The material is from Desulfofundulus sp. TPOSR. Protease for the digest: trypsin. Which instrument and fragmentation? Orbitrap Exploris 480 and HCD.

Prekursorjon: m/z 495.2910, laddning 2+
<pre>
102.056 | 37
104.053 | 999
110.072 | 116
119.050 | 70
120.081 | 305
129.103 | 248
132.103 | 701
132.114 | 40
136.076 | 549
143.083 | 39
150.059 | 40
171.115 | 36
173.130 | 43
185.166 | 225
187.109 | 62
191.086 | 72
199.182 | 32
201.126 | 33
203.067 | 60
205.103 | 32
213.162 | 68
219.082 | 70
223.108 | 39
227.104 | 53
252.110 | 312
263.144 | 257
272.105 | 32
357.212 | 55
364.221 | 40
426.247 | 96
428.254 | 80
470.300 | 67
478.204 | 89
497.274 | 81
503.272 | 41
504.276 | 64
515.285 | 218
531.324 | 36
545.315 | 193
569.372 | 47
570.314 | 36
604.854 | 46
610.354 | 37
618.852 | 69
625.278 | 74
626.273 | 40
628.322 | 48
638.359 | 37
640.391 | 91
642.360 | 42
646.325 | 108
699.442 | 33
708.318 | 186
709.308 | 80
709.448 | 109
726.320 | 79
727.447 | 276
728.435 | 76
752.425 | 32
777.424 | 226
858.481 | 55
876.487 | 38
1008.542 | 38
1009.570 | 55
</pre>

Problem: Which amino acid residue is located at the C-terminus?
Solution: The residue is leucine or isoleucine (L/I).

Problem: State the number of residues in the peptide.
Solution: The peptide is 9 residues long.

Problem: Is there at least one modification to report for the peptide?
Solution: No, none.

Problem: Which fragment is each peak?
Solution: 102.056 = imm. E; 104.053 = imm. M; 132.103 = y1; 171.115 = int VA; 185.166 = a2; 191.086 = int SM-CO; 213.162 = b2; 219.082 = int SM; 263.144 = y2; 357.212 = int VKE; 364.221 = b7++; 428.254 = int KEVA; 470.300 = b4; 569.372 = b5; 699.442 = a7; 727.447 = b7; 777.424 = y7; 858.481 = b8; 876.487 = y8

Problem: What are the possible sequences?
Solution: {"LVKEVASML": 0.99}

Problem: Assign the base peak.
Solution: Peak m/z 104.053 -> imm. M: the immonium ion of methionine.

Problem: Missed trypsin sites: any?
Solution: 1, C-terminal to K3.